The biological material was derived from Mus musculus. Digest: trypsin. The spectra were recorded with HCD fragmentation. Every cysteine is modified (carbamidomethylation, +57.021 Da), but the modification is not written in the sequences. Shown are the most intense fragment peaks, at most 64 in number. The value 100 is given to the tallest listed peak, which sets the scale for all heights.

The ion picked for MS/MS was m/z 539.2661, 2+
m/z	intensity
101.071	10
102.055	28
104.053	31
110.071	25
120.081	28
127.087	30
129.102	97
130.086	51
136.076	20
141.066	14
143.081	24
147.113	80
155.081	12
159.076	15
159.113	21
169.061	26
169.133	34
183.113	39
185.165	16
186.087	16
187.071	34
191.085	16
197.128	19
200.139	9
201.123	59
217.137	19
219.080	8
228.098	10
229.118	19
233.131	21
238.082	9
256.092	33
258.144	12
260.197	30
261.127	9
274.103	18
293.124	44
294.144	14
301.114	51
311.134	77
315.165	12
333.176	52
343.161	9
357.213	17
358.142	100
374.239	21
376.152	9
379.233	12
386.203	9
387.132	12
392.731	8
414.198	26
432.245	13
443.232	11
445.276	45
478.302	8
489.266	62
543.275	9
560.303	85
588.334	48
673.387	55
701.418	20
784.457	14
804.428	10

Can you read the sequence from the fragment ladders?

The precursor appears at m/z 539.2661 with charge 2+; its neutral mass is 1076.518 Da.

In the y series, reading runs from the C-terminus and begins at water plus a proton (19.018):
y1 147.113: +128.095 = K
y2 260.197: +113.084 = L/I
y3 374.239: +114.042 = N
y4 445.276: +71.037 = A
y5 560.303: +115.027 = D
y6 673.387: +113.084 = L/I
y7 804.428: +131.041 = M
Difference between MH+ and the last y ion: 273.10 = maybe C(+57.02) + L/I, or S + W; order not shown

Here is the b series, read from the N-terminus and starting from a proton (1.007):
b 187.071: +186.064 = maybe W, or A + D, or E + G; order not shown
b 274.103: +87.032 = S

So far the sequence reads {186.064}SMLDANLK, with masses in place of the unread parts. I and L are not distinguished.

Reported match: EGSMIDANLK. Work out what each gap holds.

Gap 186.064 -> EG (186.064)
Total: 1076.517 Da calculated, 1076.518 Da from the precursor.

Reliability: near certain
Explained peaks: y1-H2O at 129.10 | y5 at 560.30 | y1 at 147.11 | y6 at 673.39 | int(DAN) at 301.11 | y1-NH3 at 130.09 | y4 at 445.28 | b2 at 187.07 | b3-H2O at 256.09 | immonium M at 104.05 | y2 at 260.20 | a1 at 102.06 | int(IDAN) at 414.20 | b2-H2O at 169.06 | y3 at 374.24 | b3 at 274.10 | y3-NH3 at 357.21 | a2 at 159.08 | b4-H2O at 387.13 | y7 at 804.43 | y5-NH3 at 543.28
Further peaks fit a co-eluting peptide: EVM[Oxidation]IVGVGEK (2+, m/z 538.79): b2 at 229.12 | y3 at 333.18 | b3 at 376.15 | y4 at 432.25 | y5 at 489.27 | y6 at 588.33 | y7 at 701.42